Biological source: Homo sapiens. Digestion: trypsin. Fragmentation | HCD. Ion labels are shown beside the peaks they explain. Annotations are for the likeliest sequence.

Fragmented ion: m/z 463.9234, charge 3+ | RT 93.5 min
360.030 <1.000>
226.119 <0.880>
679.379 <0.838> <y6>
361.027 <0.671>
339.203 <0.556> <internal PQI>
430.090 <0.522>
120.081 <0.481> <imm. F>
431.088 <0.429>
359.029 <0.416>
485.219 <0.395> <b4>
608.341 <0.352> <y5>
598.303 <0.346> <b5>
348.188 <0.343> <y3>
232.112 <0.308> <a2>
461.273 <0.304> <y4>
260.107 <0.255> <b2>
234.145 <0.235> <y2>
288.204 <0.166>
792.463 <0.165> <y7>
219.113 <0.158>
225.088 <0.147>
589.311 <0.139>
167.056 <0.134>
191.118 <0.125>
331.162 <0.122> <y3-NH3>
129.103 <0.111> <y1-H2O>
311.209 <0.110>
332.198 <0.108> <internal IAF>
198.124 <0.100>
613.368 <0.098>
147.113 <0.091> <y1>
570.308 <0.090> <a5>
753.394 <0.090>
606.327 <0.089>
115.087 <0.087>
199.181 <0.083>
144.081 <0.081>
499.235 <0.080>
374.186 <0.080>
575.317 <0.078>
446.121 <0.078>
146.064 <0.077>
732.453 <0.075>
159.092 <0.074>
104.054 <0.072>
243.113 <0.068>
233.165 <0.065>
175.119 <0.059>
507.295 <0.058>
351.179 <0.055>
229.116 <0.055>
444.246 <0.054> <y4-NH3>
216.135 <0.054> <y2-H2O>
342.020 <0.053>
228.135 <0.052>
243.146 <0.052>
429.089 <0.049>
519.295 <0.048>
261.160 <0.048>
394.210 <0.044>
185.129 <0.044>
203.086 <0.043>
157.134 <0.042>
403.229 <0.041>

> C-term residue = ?
Lysine, K.

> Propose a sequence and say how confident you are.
{"C(+57.02)VPQIIAFLNSK": "99%"}

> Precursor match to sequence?
Theoretical m/z = 463.9235, thus error = -0.2 ppm.

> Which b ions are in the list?
b2, b4 and b5.

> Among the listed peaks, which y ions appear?
y1, y2, y3, y4, y5, y6 and y7.

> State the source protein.
E3 UFM1-protein ligase 1 (UFL1, O94874), residues 708 to 719.